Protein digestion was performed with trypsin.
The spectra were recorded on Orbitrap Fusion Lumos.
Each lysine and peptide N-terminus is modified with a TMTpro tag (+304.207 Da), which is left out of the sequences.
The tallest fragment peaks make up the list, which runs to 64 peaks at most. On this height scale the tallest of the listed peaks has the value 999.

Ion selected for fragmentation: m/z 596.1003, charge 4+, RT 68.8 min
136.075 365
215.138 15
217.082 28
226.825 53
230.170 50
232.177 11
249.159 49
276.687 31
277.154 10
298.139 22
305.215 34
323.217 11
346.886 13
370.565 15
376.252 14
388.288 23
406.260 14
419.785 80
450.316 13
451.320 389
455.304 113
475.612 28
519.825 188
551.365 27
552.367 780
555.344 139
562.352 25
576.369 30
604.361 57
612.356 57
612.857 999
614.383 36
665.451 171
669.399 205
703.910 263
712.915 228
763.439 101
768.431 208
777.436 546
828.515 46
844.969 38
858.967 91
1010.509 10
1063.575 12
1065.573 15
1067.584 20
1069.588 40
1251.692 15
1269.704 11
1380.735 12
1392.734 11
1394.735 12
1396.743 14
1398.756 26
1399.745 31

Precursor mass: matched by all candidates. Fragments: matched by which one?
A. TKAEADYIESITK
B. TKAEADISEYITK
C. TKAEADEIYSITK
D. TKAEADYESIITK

Best fit: B
Matching b and y ions: 11 for A, 15 for B, 11 for C and 11 for D.

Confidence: 0.99
Annotation:
Imm-Y 136.075
int(IT) 215.138
int(SE) 217.082
int(YI-CO) 249.159
y2 2+ 276.687
int(YI) 277.154
tag ion 305.215
b1 406.260
b2 2+ 419.785
y1 451.320
b3 2+ 455.304
b4 2+ 519.825
y2 552.367
b5 2+ 555.344
b6 2+ 612.857
y3 665.451
b7 2+ 669.399
b8-H2O 2+ 703.910
b8 2+ 712.915
b9-H2O 2+ 768.431
b9 2+ 777.436
y4 828.515
b10 2+ 858.967